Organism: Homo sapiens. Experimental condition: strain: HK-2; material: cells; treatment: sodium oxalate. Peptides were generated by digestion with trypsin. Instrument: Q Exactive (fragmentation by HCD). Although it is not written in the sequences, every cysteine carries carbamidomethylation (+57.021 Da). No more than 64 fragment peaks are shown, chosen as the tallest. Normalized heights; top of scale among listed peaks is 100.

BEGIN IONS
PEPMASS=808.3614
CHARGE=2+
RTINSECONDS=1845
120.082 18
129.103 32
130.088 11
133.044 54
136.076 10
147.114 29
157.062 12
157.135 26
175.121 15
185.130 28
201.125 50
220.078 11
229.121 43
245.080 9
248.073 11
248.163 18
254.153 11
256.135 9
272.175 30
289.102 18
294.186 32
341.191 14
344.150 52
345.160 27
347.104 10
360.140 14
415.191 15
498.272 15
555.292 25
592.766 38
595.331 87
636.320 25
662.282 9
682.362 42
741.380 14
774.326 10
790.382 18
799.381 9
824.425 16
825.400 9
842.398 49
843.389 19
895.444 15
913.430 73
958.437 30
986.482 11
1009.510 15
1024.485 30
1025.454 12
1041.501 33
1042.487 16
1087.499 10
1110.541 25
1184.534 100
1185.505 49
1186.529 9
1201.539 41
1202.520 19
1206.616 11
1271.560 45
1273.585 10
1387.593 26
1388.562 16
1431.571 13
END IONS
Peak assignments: y1 at 147.11, y2 at 294.19, y4 at 498.27, y5 at 595.33, y6 at 682.36, y7 at 842.40, y8 at 913.43, y9 at 1041.50, y10 at 1201.54, y12 at 1387.59, b2 at 229.12, b3 at 344.15, b4 at 415.19, b7 at 774.33, y1-H2O at 129.10, y1-NH3 at 130.09, a2 at 201.13, DAC internal at 347.10, ACQ internal at 360.14, imm F at 120.08, imm C(cam) at 133.04
Peptide matches: {"VEDACQACSPGFFK": "99%"}
Elemental formula: C69H102N18O23S2 | Precursor error: +17.1 ppm | Matched intensity: 46% | Bonds covered: 11 of 13 | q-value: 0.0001 | Measured neutral mass: 1614.708 Da | Order not shown by the fragments: V1-E2, G11-F12